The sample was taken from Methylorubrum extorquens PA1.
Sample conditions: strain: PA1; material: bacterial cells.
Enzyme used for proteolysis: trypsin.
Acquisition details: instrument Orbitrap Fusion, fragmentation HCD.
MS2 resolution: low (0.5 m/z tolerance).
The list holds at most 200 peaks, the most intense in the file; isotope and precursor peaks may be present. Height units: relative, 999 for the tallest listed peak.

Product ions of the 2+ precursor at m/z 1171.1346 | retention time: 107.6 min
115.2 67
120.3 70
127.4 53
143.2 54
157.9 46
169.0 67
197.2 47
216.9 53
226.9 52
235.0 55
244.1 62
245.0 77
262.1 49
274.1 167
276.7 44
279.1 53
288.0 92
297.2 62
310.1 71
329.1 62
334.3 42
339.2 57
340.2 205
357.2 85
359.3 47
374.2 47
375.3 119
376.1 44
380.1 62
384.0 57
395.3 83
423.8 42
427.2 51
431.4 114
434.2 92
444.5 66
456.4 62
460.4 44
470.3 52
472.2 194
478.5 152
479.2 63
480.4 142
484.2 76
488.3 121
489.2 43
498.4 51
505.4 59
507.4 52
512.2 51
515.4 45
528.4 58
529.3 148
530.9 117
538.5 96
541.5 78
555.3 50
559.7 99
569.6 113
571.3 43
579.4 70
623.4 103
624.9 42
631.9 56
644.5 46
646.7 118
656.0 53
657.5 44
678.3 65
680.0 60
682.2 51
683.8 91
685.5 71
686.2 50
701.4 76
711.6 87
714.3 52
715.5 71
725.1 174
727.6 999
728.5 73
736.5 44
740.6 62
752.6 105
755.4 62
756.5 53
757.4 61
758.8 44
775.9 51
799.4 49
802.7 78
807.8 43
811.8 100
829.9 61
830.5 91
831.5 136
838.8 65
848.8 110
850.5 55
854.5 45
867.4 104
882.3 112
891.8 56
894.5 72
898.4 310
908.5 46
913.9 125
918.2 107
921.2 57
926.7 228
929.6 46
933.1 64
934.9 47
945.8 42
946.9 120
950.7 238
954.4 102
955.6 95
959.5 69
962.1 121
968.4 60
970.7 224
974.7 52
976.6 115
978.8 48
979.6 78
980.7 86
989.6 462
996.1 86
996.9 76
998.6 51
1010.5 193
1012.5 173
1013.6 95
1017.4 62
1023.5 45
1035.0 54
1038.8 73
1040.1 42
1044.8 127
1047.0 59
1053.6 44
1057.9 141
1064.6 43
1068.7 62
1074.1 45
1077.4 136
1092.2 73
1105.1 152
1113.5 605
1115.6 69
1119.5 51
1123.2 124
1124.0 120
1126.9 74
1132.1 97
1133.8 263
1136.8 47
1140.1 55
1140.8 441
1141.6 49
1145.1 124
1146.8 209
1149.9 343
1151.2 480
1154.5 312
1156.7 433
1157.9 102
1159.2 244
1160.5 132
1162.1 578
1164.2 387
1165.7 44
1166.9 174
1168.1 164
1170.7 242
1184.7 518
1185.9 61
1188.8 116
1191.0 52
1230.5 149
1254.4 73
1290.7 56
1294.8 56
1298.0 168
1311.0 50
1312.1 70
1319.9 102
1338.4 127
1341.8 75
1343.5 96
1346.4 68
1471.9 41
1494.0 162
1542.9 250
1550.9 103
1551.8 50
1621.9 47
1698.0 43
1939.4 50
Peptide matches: {"GLDGFGPFGPVIATGLDPAALTVR": 0.99}
Formula: C108H169N27O31 | Explained intensity: 24% | Bonds covered: 13 of 23 | Measured neutral mass: 2340.255 Da
Fragment assignments: 143.2 a2, 274.1 y2, 357.2 y3-H2O, 375.3 y3, 376.1 y3 M+1, 472.2 b5-H2O, 488.3 y4, 489.2 y4 M+1, 529.3 b6-H2O, 727.6 y7, 728.5 y7 M+1, 830.5 b9-H2O, 898.4 y18^2, 926.7 y19^2, 1012.5 y10, 1013.6 y10 M+1, 1113.5 y11, 1162.1 prec-H2O^2, 1184.7 y12, 1185.9 y12 M+1, 1298.0 y13, 1494.0 y15, 1550.9 y16, 1551.8 y16 M+1, 1698.0 y17